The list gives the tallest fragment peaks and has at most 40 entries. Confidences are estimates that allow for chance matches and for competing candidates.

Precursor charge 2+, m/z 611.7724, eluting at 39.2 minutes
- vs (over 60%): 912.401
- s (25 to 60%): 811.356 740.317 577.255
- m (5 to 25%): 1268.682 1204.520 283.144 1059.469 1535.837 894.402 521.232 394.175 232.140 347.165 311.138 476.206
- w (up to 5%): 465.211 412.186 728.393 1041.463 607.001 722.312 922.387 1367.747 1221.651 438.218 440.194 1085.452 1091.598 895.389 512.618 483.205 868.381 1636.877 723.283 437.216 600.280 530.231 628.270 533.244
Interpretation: YFTAYTEN[Deamidated]GR [confident, 99%]
Modifications: deamidation on N8; Elemental formula: C55H75N13O19; Precursor error: +0.0 ppm; Bond coverage: 8 of 9; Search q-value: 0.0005; From protein: Calcium-activated chloride channel regulator 4 (CLCA4, Q14CN2); Location: 664-673; Taxon: Homo sapiens; Observed mass: 1221.530 Da
Interpreted peaks: y2 (232.140), y3 (347.165), y4 (476.206), y5 (577.255), y6 (740.317), y7 (811.356), y8 (912.401), y9 (1059.469), y9(2+) (530.231), b2 (311.138), b3 (412.186), y6-H2O (722.312), y6-NH3 (723.283), y8-H2O (894.402), y9-H2O (1041.463), y9-H2O(2+) (521.232), b3-H2O (394.175), b4-H2O (465.211), b5-H2O (628.270), a2 (283.144)

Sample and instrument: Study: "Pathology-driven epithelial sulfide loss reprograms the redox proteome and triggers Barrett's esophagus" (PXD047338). Taxon: Homo sapiens. Conditions of this sample: material: esophageal biopsy. Digestion of the proteins employed trypsin. The mass spectrometer used for acquisition was timsTOF Pro 2.